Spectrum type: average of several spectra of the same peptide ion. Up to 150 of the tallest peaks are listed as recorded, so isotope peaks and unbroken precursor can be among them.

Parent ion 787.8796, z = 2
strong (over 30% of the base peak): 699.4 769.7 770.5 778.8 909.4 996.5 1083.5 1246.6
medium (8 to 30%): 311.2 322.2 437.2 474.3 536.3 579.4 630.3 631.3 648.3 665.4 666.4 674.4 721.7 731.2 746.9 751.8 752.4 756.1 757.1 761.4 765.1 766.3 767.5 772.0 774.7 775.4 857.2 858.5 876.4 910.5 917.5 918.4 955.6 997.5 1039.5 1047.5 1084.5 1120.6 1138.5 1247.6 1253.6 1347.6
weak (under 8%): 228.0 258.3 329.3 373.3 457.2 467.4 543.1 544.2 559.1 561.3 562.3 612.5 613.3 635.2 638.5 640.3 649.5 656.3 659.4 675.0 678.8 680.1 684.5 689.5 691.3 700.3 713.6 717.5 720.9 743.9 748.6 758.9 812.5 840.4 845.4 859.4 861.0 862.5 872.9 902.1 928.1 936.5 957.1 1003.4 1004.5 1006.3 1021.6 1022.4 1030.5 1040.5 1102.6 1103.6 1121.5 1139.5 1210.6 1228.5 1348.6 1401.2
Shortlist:
1. NLTYSSPLYVDM(+15.99)R [99%]
Calculated mass: 1573.7446 Da; Organism: Schizosaccharomyces pombe
Fragment ions: 311.2 -> b3-18; 322.2 -> y2; 329.3 -> b3; 437.2 -> y3; 474.3 -> b4-18; 536.3 -> y4; 561.3 -> b5-18; 579.4 -> b5; 648.3 -> b6-18; 674.4 -> y11^2; 699.4 -> y5; 700.3 -> y5 isotope; 778.8 -> p-18^2; 812.5 -> y6; 858.5 -> b8-18; 876.4 -> b8; 909.4 -> y7; 910.5 -> y7 isotope; 996.5 -> y8; 997.5 -> y8 isotope; 1021.6 -> b9-18; 1022.4 -> b9-17; 1039.5 -> b9; 1040.5 -> b9 isotope; 1083.5 -> y9; 1084.5 -> y9 isotope; 1120.6 -> b10-18; 1138.5 -> b10; 1139.5 -> b10 isotope; 1228.5 -> y10-18; 1246.6 -> y10; 1247.6 -> y10 isotope; 1253.6 -> b11; 1347.6 -> y11; 1348.6 -> y11 isotope

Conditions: This one is from Schizosaccharomyces pombe. Peptides were fragmented with CID. The fragment scans are low resolution (about ±0.5 m/z).